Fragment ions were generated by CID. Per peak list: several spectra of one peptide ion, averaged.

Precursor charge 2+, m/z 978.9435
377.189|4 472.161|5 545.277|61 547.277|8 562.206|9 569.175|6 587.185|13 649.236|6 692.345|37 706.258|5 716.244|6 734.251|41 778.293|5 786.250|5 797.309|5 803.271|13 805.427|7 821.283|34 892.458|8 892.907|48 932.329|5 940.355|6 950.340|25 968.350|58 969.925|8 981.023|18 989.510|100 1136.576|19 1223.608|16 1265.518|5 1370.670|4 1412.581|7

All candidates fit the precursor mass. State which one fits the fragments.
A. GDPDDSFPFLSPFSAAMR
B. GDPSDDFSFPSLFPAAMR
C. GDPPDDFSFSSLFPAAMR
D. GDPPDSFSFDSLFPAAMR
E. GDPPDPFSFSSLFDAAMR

Option B.

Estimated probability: 99%
Peak identities:
* 377.189 = y3
* 545.277 = y5
* 692.345 = y6
* 805.427 = y7
* 892.458 = y8
* 989.510 = y9
* 1136.576 = y10
* 1223.608 = y11
* 1370.670 = y12
* 892.907 = y16^2
* 472.161 = b5
* 587.185 = b6
* 734.251 = b7
* 821.283 = b8
* 968.350 = b9
* 1265.518 = b12
* 1412.581 = b13
* 569.175 = b6-18
* 716.244 = b7-18
* 803.271 = b8-18
* 950.340 = b9-18
* 706.258 = a7
* 940.355 = a9
* 969.925 = precursor-18^2
* 562.206 = internal PSDDF
* 649.236 = internal PSDDFS